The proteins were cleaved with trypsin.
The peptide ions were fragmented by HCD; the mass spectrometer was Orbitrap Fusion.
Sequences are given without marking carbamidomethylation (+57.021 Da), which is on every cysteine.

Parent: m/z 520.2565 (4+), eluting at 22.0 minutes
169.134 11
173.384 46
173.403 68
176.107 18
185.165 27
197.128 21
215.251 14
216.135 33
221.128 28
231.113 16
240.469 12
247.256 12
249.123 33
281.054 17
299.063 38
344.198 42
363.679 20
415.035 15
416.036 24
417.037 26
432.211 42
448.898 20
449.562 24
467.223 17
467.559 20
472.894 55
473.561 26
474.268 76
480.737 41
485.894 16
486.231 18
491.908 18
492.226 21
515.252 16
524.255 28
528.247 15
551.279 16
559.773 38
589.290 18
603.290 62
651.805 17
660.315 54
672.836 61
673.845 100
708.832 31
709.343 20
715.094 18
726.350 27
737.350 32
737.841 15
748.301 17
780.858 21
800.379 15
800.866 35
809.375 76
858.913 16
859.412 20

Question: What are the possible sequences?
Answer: FTIVGSGPNSASPHHDPTTR (confident)

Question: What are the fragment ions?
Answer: 474.268 -> y4, 589.290 -> y5, 726.350 -> y6, 363.679 -> y6²⁺, 432.211 -> y7²⁺, 480.737 -> y8²⁺, 524.255 -> y9²⁺, 559.773 -> y10²⁺, 603.290 -> y11²⁺, 660.315 -> y12²⁺, 708.832 -> y13²⁺, 472.894 -> y13³⁺, 737.350 -> y14²⁺, 491.908 -> y14³⁺, 780.858 -> y15²⁺, 809.375 -> y16²⁺, 858.913 -> y17²⁺, 249.123 -> b2, 515.252 -> y9-H2O²⁺, 651.805 -> y12-NH3²⁺, 800.379 -> y16-H2O²⁺, 800.866 -> y16-NH3²⁺, 231.113 -> b2-H2O, 344.198 -> b3-H2O, 221.128 -> a2, 859.412 -> y17²⁺+i

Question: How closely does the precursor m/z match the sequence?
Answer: The theoretical m/z is 520.2567, which gives an error of -0.4 ppm.

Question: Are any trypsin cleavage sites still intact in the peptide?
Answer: There are none.

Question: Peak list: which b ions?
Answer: b2.

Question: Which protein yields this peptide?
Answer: Putative peptidase (FEAC_01050, A0A0D8FXW7), residues 198 to 217.